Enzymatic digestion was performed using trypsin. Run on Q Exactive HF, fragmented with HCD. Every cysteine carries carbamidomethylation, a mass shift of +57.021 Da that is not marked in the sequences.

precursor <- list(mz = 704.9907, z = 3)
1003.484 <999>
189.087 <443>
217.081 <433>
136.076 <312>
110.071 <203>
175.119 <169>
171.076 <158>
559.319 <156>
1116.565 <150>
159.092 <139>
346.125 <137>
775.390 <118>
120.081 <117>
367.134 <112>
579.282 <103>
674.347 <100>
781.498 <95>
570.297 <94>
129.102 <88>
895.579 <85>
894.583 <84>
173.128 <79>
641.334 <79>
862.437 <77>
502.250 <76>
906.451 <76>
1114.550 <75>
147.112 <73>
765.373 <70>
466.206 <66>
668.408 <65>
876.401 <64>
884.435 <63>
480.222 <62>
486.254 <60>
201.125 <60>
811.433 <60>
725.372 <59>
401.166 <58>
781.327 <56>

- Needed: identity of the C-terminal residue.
  Arginine (R)

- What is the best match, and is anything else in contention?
  1. SEEWVDNHLPMTDAELAR (0.99)

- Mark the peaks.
  175.119: y1 +R | 559.319: y5 | 674.347: y6 +D | 775.390: y7 +T | 906.451: y8 +M | 1003.484: y9 +P | 502.250: y9^2 | 1116.565: y10 +L | 884.435: y15^2 | 217.081: b2 +SE | 346.125: b3 +E | 189.087: a2 | 367.134: internal DNH | 466.206: internal VDNH | 480.222: internal DNHL | 110.071: immonium H | 159.092: immonium W

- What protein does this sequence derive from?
  Perilipin (PLIN3, Q3SX32), residues 200 to 217.

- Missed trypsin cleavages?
  No missed sites.